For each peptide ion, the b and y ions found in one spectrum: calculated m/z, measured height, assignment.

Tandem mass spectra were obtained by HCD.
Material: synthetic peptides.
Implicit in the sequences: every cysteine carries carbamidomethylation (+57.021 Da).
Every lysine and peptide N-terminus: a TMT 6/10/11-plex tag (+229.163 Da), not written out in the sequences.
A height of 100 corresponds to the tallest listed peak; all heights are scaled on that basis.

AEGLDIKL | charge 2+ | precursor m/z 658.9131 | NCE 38
	[132.1019,3] (y1)
	[301.2073,37] (b1)
	[430.2499,30] (b2)
	[487.2714,16] (b3)
	[489.3598,33] (y2)
	[593.3658,39] (b7^2)
	[600.3555,19] (b4)
	[602.4438,44] (y3)
	[715.3824,100] (b5)
	[717.4708,18] (y4)
	[828.4664,22] (b6)
	[830.5549,4] (y5)
	[887.5764,21] (y6)
	[1016.6190,16] (y7)

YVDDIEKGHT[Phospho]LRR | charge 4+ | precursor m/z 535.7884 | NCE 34
	[166.1137,4] (y2^2)
	[175.1190,43] (y1)
	[222.6557,33] (y3^2)
	[331.2201,3] (y2)
	[392.8903,3] (y7^3)
	[393.2336,11] (b1)
	[444.3041,4] (y3)
	[473.5992,20] (y9^3)
	[492.3019,11] (b2)
	[505.9451,9] (b9^3)
	[511.9415,7] (y10^3)
	[607.3289,36] (b3)
	[656.0115,4] (b12^3)
	[661.3738,24] (b7^2)
	[689.8846,35] (b8^2)
	[722.3558,100] (b4)
	[758.4140,8] (b9^2)
	[835.4399,8] (b5)
	[964.4825,9] (b6)

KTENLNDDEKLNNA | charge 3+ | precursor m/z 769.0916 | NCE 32
	[204.0979,11] (y2)
	[294.2177,14] (b1^2)
	[318.1408,8] (y3)
	[344.7415,10] (b2^2)
	[409.2628,58] (b3^2)
	[431.2249,3] (y4)
	[466.2843,83] (b4^2)
	[522.8263,49] (b5^2)
	[579.8478,55] (b6^2)
	[587.4281,9] (b1)
	[637.3613,100] (b7^2)
	[688.4758,2] (b2)
	[694.8748,86] (b8^2)
	[759.3960,28] (b9^2)
	[788.4828,18] (y5)
	[817.5184,6] (b3)
	[917.5254,25] (y6)
	[931.5613,8] (b4)
	[938.0250,15] (b10^2)
	[994.5670,9] (b11^2)
	[1032.5522,21] (y7)
	[1044.6454,4] (b5)
	[1051.5885,7] (b12^2)
	[1147.5792,11] (y8)
	[1158.6884,3] (b6)
	[1261.6222,12] (y9)
	[1273.7152,4] (b7)
	[1374.7063,2] (y10)
	[1388.7422,3] (b8)
	[1488.7491,2] (y11)
	[1517.7848,1] (b9)

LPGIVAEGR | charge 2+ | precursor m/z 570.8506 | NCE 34
	[175.1190,9] (y1)
	[232.1404,49] (y2)
	[343.2543,100] (b1)
	[361.1830,1] (y3)
	[399.7271,3] (y8^2)
	[432.2201,3] (y4)
	[440.3070,1] (b2)
	[497.3285,3] (b3)
	[531.2885,4] (y5)
	[610.4125,14] (b4)
	[644.3726,1] (y6)
	[701.3940,3] (y7)
	[709.4810,9] (b5)
	[780.5181,6] (b6)
	[798.4468,87] (y8)
	[909.5607,12] (b7)
	[966.5822,3] (b8)

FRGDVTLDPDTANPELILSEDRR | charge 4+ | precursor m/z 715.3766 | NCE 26
	[166.1137,51] (y2^2)
	[175.1190,8] (y1)
	[223.6271,10] (y3^2)
	[331.2201,4] (y2)
	[353.1977,21] (b4^2)
	[402.7319,2] (b5^2)
	[444.7485,3] (y7^2)
	[446.2470,2] (y3)
	[453.2558,3] (b6^2)
	[501.2906,6] (y8^2)
	[509.7978,6] (b7^2)
	[567.3113,100] (b8^2)
	[575.9637,8] (y15^3)
	[671.3597,3] (y11^2)
	[673.3511,12] (b10^2)
	[706.8782,4] (y12^2)
	[723.8749,3] (b11^2)
	[757.4021,21] (y13^2)
	[759.3935,9] (b12^2)
	[816.4150,17] (b13^2)
	[863.4420,89] (y15^2)
	[864.9413,8] (b14^2)
	[895.4625,10] (b22^3)
	[920.9554,9] (y16^2)
	[929.4626,8] (b15^2)
	[986.0047,6] (b16^2)
	[1042.5468,4] (b17^2)
	[1077.5555,11] (y19^2)
	[1264.6395,20] (b21^2)

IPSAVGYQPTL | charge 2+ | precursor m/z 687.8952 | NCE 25
	[233.1496,11] (y2)
	[330.2024,100] (y3)
	[343.2543,11] (b1)
	[458.2609,5] (y4)
	[598.3762,8] (b4)
	[697.4446,21] (b5)
	[754.4661,27] (b6)
	[917.5294,21] (b7)
	[1045.5880,85] (b8)

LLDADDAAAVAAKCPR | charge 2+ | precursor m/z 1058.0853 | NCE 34
	[272.1717,12] (y2)
	[343.2543,56] (b1)
	[432.2024,6] (y3)
	[456.3383,32] (b2)
	[571.3653,100] (b3)
	[622.3608,36] (y10^2)
	[642.4024,12] (b4)
	[679.8742,33] (y11^2)
	[757.4293,43] (b5)
	[772.9062,32] (y13^2)
	[789.4603,7] (y4)
	[842.4877,6] (b13^2)
	[860.4974,12] (y5)
	[872.4563,60] (b6)
	[886.9618,8] (y15^2)
	[922.5031,8] (b14^2)
	[931.5345,22] (y6)
	[943.4934,20] (b7)
	[1014.5305,19] (b8)
	[1085.5676,16] (b9)
	[1101.6400,8] (y8)
	[1172.6771,16] (y9)
	[1184.6360,13] (b10)
	[1243.7142,40] (y10)
	[1358.7412,22] (y11)
	[1544.8053,18] (y13)
	[1659.8322,10] (y14)

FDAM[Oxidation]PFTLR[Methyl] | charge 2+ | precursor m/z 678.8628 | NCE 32
	[189.1346,100] (y1)
	[302.2187,7] (y2)
	[377.2386,33] (b1)
	[403.2664,4] (y3)
	[492.2656,96] (b2)
	[550.3348,1] (y4)
	[563.3027,25] (b3)
	[710.3381,32] (b4)
	[794.4229,2] (y6)
	[865.4600,12] (y7)
	[980.4870,5] (y8)
	[1055.5070,5] (b7)
	[1168.5909,6] (b8)